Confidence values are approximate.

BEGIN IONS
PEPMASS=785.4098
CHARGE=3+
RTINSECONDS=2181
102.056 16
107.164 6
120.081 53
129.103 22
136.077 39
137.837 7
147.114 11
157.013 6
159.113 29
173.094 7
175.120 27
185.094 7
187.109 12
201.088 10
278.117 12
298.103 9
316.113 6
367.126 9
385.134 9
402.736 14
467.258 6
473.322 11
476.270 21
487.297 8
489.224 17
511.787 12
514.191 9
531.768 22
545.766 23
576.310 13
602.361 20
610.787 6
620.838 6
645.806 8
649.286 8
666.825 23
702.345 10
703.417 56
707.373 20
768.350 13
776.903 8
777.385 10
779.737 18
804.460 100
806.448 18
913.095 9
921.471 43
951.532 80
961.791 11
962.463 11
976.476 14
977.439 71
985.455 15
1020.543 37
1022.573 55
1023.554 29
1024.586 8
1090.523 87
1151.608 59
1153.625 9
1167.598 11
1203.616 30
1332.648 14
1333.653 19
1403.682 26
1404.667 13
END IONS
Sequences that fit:
- YNEIREGDIIEAFTTEAVKR, 99%
PTMs: none | Molecular formula: C103H164N28O35 | Theoretical neutral mass: 2353.1914 Da | Precursor error: +6.9 ppm | Bonds covered: 11 of 19 | Measured neutral mass: 2353.208 Da
Identified fragments: 175.120 -> y1, 473.322 -> y4, 602.361 -> y5, 703.417 -> y6, 804.460 -> y7, 402.736 -> y7^2, 951.532 -> y8, 476.270 -> y8^2, 1022.573 -> y9, 511.787 -> y9^2, 1151.608 -> y10, 576.310 -> y10^2, 278.117 -> b2, 977.439 -> b8, 489.224 -> b8^2, 1090.523 -> b9, 545.766 -> b9^2, 1203.616 -> b10, 1332.648 -> b11, 666.825 -> b11^2, 1403.682 -> b12, 702.345 -> b12^2, 467.258 -> y8-H2O^2, 779.737 -> precursor-NH3^3, 173.094 -> EA-CO internal, 201.088 -> EA internal, 102.056 -> imm(E), 120.081 -> imm(F), 136.077 -> imm(Y), 1333.653 -> b11 M+1

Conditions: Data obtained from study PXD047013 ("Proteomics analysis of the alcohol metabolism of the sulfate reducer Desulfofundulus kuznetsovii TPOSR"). This one is from Desulfofundulus sp. TPOSR. Sample details: strain: TPOSR (DSM 110707); genome: GCF_011393055.1; material: cells; treatment: lactate (20 mM) as electron donor; time: mid-exponential phase. enzyme=trypsin. Which instrument and fragmentation? Orbitrap Exploris 480 and HCD.